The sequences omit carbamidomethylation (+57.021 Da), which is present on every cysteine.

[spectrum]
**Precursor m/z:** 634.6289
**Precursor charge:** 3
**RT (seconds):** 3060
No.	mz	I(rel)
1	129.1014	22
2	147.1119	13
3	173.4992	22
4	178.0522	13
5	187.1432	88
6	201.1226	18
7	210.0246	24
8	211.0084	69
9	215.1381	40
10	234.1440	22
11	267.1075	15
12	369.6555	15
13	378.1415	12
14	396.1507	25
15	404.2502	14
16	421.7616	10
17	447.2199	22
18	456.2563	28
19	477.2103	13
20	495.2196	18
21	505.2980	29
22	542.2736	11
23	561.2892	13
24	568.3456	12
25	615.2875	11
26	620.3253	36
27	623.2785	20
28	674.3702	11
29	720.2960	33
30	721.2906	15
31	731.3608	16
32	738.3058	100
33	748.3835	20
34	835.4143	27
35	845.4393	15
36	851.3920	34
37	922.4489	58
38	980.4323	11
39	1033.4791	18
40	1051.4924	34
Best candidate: EHEVQDIESSQDTGLSK (prob. 99%)
Formula: C77H124N22O34 | Precursor error: -0.1 ppm | Explained intensity: 61% | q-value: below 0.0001 | Order not fixed by the main ion series: E1-H2, G14-L15
Peak labels: 129.1014 (y1-H2O); 147.1119 (y1); 201.1226 (int LS); 234.1440 (y2); 267.1075 (b2); 369.6555 (b6(2+)); 378.1415 (b3-H2O); 396.1507 (b3); 404.2502 (y4); 477.2103 (b4-H2O); 495.2196 (b4); 505.2980 (y5); 620.3253 (y6); 623.2785 (b5); 720.2960 (b6-H2O); 731.3608 (y7-NH3); 738.3058 (b6); 748.3835 (y7); 835.4143 (y8); 851.3920 (b7); 922.4489 (y9); 980.4323 (b8); 1033.4791 (y10-H2O); 1051.4924 (y10)

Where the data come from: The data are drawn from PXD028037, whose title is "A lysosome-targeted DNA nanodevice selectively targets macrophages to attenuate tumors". Material from Mus musculus was analysed. The sample was digested using trypsin. MS instrument: Orbitrap Fusion Lumos | fragmentation: HCD.